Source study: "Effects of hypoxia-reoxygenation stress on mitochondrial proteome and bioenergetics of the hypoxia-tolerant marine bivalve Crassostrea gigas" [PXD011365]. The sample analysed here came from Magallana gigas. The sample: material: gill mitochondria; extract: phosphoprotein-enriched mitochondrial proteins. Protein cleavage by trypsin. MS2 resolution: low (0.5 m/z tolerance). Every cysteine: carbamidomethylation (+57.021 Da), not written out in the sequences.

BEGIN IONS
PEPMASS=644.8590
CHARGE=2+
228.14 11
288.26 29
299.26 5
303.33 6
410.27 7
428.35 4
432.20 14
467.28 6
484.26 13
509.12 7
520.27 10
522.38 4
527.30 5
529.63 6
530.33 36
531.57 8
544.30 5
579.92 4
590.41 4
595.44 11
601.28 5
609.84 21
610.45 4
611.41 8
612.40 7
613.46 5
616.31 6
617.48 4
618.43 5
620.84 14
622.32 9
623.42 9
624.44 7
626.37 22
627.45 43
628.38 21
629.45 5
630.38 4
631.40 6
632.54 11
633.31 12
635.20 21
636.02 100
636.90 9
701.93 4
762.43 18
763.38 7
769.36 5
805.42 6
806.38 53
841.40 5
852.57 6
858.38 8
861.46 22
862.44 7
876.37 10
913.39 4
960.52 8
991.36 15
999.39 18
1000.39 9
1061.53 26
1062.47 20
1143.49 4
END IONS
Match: VQTVVIESTQGK [99%]
Chemical formula: C55H97N15O20
Theoretical neutral mass: 1287.7034 Da
Explained intensity: 34%
Cleavages seen: 6 of 11
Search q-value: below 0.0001
Observed mass: 1287.703 Da
Residues the ladder does not order: I6-E7, S8-K12
What each peak is: {"228.14": "b2", "410.27": "b4-H2O", "428.35": "b4", "520.27": "y5", "527.30": "b5", "595.44": "y11++", "622.32": "b6-H2O", "631.40": "y6-H2O", "636.02": "precursor-H2O++", "762.43": "y7", "763.38": "y7 M+1", "769.36": "b7", "861.46": "y8", "862.44": "y8 M+1", "960.52": "y9", "1061.53": "y10", "1062.47": "y10 M+1"}